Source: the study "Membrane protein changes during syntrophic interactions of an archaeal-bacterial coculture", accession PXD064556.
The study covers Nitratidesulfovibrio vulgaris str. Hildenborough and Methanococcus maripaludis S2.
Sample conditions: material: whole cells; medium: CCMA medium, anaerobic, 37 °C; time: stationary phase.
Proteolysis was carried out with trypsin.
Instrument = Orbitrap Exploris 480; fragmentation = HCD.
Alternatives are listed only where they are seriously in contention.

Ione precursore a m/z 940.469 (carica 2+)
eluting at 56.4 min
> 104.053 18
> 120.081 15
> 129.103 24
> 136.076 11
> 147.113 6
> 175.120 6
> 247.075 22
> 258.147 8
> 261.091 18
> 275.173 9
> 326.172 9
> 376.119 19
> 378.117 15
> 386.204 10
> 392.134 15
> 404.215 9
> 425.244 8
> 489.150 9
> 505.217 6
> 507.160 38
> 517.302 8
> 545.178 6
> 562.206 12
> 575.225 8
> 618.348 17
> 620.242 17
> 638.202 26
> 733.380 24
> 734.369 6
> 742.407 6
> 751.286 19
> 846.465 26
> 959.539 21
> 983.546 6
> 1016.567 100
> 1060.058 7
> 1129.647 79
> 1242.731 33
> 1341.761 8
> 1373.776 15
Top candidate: MDMEMILGLIDTLEQK (99%)
Mods: none | Calculated monoisotopic mass: 1878.9141 Da | Intensity explained: 82% | Backbone bonds with an ion: 14 of 15 | Taxon: Methanococcus maripaludis | Order not shown by the fragments: M1-D2
Fragment annotation: 147.11 is y1 +K, 275.17 is y2 +Q, 404.22 is y3 +E, 517.30 is y4 +L, 618.35 is y5 +T, 733.38 is y6 +D, 846.47 is y7 +I, 959.54 is y8 +L, 1016.57 is y9 +G, 1129.65 is y10 +L, 1242.73 is y11 +I, 1373.78 is y12 +M, 247.08 is b2 +MD, 378.12 is b3 +M, 507.16 is b4 +E, 638.20 is b5 +M, 751.29 is b6 +I, 129.10 is y1-H2O, 258.15 is y2-NH3, 386.20 is y3-H2O, 489.15 is b4-H2O, 261.09 is int. ME, 376.12 is int. DME, 392.13 is int. MEM, 505.22 is int. MEMI, 104.05 is imm(M)